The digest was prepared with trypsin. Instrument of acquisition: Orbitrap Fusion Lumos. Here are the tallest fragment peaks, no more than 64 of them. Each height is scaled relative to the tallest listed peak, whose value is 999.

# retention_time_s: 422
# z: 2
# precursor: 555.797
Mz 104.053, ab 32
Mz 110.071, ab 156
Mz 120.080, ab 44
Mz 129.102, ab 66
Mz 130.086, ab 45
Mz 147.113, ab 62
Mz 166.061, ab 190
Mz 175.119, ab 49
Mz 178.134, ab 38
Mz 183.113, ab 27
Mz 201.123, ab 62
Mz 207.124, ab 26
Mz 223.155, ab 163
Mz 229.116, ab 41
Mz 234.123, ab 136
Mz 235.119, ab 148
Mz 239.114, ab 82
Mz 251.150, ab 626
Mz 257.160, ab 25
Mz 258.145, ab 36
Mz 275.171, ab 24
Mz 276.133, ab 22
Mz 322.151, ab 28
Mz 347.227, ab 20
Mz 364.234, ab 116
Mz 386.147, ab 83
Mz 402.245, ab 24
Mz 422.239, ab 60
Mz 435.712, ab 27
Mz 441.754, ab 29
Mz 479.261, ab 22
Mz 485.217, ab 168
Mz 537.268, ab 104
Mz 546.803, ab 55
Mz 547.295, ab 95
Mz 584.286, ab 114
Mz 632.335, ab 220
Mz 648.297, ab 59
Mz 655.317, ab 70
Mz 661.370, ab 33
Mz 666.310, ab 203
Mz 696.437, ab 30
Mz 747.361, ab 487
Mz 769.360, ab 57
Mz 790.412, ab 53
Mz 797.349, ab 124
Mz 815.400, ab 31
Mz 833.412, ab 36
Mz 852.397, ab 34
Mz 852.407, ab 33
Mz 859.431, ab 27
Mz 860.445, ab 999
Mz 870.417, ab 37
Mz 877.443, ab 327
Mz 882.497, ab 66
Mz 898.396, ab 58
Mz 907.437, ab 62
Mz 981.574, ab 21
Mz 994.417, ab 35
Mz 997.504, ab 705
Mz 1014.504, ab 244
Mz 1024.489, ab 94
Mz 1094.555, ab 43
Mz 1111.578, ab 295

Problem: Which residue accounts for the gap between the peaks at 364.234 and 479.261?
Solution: Taking the difference yields 115.027, in agreement with aspartate (D), residue mass 115.027.

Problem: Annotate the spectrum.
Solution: y1 at 175.12 | y3 at 402.25 | y5 at 632.34 | y6 at 747.36 | y7 at 860.45 | y8 at 997.50 | b2 at 251.15 | b3 at 364.23 | b4 at 479.26 | a2 at 223.16 | internal-ID-CO at 201.12 | internal-ID at 229.12 | imm. H at 110.07

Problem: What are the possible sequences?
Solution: LHIDTENLR
Confidence in the match: secure